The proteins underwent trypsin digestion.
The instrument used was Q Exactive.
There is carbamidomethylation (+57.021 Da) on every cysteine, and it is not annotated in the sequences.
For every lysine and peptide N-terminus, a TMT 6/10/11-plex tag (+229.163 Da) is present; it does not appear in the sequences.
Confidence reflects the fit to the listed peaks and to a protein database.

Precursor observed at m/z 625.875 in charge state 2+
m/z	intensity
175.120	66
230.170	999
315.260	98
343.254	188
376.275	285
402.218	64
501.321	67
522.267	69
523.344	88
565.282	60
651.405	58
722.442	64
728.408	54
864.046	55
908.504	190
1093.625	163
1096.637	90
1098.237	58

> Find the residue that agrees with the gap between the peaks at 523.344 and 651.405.
Spacing 128.061 -> glutamine (Q), residue mass 128.059.

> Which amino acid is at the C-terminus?
Lysine, symbol K.

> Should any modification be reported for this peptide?
No.

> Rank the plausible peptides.
IGEAQFK
Reliability: 0.99

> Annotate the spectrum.
* 230.170 = whole tag
* 376.275 = y1
* 908.504 = y6
* 343.254 = b1
* 315.260 = a1
* 523.344 = y2
* 501.321 = a3
* 722.442 = y4
* 651.405 = y3
* 728.408 = b5

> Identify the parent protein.
Flotillin-1b isoform X1 (flot1b, A0AC58HF97), residues 178 to 184.

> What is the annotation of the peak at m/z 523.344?
Peak at m/z 523.344, assigned y2: the last 2 residues (FK), charge 1+.